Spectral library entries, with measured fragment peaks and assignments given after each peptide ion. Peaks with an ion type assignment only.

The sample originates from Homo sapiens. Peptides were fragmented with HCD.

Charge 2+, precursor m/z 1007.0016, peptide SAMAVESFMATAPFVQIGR
Masse 290.117, Int. 33 <b3>
Masse 361.153, Int. 23 <b4>
Masse 460.220, Int. 17 <b5>
Masse 473.284, Int. 24 <y4>
Masse 816.472, Int. 98 <y7>
Masse 887.507, Int. 31 <y8>
Masse 988.557, Int. 93 <y9>
Masse 1059.598, Int. 77 <y10>
Masse 1190.625, Int. 100 <y11>
Masse 1337.695, Int. 56 <y12>
Masse 1424.730, Int. 82 <y13>
Masse 1553.777, Int. 94 <y14>
Masse 1652.834, Int. 25 <y15>
Certainty: 99%

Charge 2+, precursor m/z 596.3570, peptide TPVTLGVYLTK
Masse 129.103, Int. 18 <y1-H2O>
Masse 130.087, Int. 9 <y1-NH3>
Masse 136.076, Int. 20 <immonium Y>
Masse 147.114, Int. 23 <y1>
Masse 169.134, Int. 31 <internal-PV-CO>
Masse 171.114, Int. 37 <a2>
Masse 197.130, Int. 22 <internal-PV>
Masse 199.109, Int. 40 <b2>
Masse 201.124, Int. 11 <internal-VT>
Masse 215.140, Int. 9 <internal-TL>
Masse 248.162, Int. 21 <y2>
Masse 280.167, Int. 17 <b3-H2O>
Masse 298.178, Int. 36 <b3>
Masse 361.248, Int. 13 <y3>
Masse 381.216, Int. 13 <b4-H2O>
Masse 399.226, Int. 15 <b4>
Masse 524.312, Int. 18 <y4>
Masse 536.828, Int. 10 <y10-H2O(2+)>
Masse 545.834, Int. 31 <y10(2+)>
Masse 680.401, Int. 61 <y6>
Masse 793.487, Int. 33 <y7>
Masse 894.534, Int. 100 <y8>
Masse 993.608, Int. 39 <y9>
Certainty: 99%